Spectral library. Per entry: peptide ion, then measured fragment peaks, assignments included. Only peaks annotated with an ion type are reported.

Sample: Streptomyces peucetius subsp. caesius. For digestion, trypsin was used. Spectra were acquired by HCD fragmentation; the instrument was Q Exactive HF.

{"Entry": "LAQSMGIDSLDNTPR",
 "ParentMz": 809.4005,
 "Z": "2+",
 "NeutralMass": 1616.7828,
 "peakList": [[1305.608,45,"y(12)+"],[1218.583,39,"y(11)+"],[1087.539,100,"y(10)+"],[1030.512,22,"y(9)+"],[917.433,75,"y(8)+"],[900.409,7,"y(8)-NH3+"],[802.406,48,"y(7)+"],[715.374,11,"y(6)+"],[708.331,13,"y(13)-H2O++"],[602.293,16,"y(5)+"],[487.263,46,"y(4)+"],[400.221,13,"b(4)+"],[382.209,12,"b(4)-H2O+"],[313.188,22,"b(3)+"],[287.136,11,"AQS internal"],[276.102,7,"SMG internal"],[272.174,38,"y(2)+"],[269.125,11,"AQS-H2O internal"],[255.147,16,"y(2)-NH3+"],[216.098,20,"QS internal"],[200.103,19,"AQ internal"],[198.087,16,"QS-H2O internal"],[185.129,41,"b(2)+"],[175.119,47,"y(1)+"],[158.092,7,"y(1)-NH3+"],[157.133,31,"a(2)+"]]}
Probability: 99%

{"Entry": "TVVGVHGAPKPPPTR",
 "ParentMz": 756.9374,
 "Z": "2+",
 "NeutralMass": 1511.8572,
 "peakList": [[1057.595,76,"y(10)+"],[920.532,100,"y(9)+"],[863.503,22,"y(8)+"],[792.475,94,"y(7)+"],[721.397,41,"b(8)+"],[656.881,43,"y(13)++"],[650.356,19,"b(7)+"],[607.345,28,"y(12)++"],[593.333,22,"b(6)+"],[567.327,68,"y(5)+"],[529.304,45,"y(10)++"],[357.214,38,"b(4)+"],[201.123,31,"b(2)+"],[175.119,90,"y(1)+"],[173.129,33,"a(2)+"],[110.071,30,"immonium H"]]}
Probability: 99%

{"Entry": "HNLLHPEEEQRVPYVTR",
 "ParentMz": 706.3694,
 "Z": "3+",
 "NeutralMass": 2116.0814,
 "peakList": [[1485.723,15,"y(12)-NH3+"],[990.523,41,"y(16)++"],[982.008,10,"y(16)-NH3++"],[933.498,50,"y(15)++"],[924.988,5,"y(15)-NH3++"],[876.957,40,"y(14)++"],[820.414,65,"y(13)++"],[811.908,11,"y(13)-NH3++"],[751.886,100,"y(12)++"],[734.413,6,"y(6)+"],[700.697,11,"precursor-NH3+++"],[660.683,7,"y(16)+++"],[638.839,12,"y(10)++"],[635.346,21,"y(5)+"],[618.319,6,"y(5)-NH3+"],[615.333,20,"b(5)+"],[587.344,7,"a(5)+"],[574.316,7,"y(9)++"],[509.793,25,"y(8)++"],[478.278,26,"b(4)+"],[450.285,7,"a(4)+"],[365.195,31,"b(3)+"],[364.235,10,"LLH internal"],[347.183,41,"b(3)-H2O+"],[341.219,5,"NLL internal"],[252.109,80,"b(2)+"],[251.150,11,"LH internal"],[235.083,19,"b(2)-NH3+"],[228.135,10,"NL internal"],[227.102,7,"PE internal"],[224.115,9,"a(2)+"],[200.140,12,"NL-CO internal"],[199.108,6,"PE-CO internal"],[175.119,35,"y(1)+"],[158.092,7,"y(1)-NH3+"]]}
Probability: 99%